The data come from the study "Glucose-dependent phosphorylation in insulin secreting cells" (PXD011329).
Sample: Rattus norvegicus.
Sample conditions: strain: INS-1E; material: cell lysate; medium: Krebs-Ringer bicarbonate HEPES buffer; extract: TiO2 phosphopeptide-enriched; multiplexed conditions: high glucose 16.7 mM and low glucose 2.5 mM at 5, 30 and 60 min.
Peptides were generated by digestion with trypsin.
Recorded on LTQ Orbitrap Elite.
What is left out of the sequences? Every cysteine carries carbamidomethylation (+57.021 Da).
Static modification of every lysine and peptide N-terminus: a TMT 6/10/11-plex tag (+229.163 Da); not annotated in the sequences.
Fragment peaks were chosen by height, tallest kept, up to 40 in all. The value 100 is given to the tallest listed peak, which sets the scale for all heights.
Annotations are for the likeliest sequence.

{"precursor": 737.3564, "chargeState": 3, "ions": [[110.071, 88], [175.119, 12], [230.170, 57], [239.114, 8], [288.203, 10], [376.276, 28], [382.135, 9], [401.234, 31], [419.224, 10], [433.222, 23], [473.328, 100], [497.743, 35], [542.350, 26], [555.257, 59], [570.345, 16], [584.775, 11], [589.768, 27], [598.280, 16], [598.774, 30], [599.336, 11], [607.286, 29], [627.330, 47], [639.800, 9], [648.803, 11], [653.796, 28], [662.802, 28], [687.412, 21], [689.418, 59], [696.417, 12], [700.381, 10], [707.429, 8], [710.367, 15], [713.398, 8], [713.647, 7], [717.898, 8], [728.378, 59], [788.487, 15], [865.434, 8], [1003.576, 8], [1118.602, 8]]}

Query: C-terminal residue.
Lysine [K].

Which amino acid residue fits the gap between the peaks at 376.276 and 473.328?
The spacing comes out at 97.052. That corresponds to proline (P), residue mass 97.053.

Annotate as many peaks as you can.
376.276: y(1); 473.328: y(2); 401.234: b(2); 627.330: b(4); 728.378: b(5); 865.434: b(6); 433.222: b(6)++; 497.743: b(7)++; 555.257: b(8)++; 598.774: b(9)++; 662.802: b(10)++; 542.350: y(3)-H3PO4; 689.418: y(4)-H3PO4; 788.487: y(5)-H3PO4; 1003.576: y(7)-H3PO4; 1118.602: y(8)-H3PO4; 710.367: b(5)-H2O; 589.768: b(9)-H2O++; 653.796: b(10)-H2O++; 599.336: a(4); 700.381: a(5); 239.114: internal TH; 382.135: internal HED; 110.071: imm. H; 230.170: whole tag

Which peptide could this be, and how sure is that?
GNPETHEDSQVFS[+79.9663]PK, 99%

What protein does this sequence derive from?
Zinc finger CCCH type containing 13 (Zc3h13, E9PSN4), residues 1055 to 1069.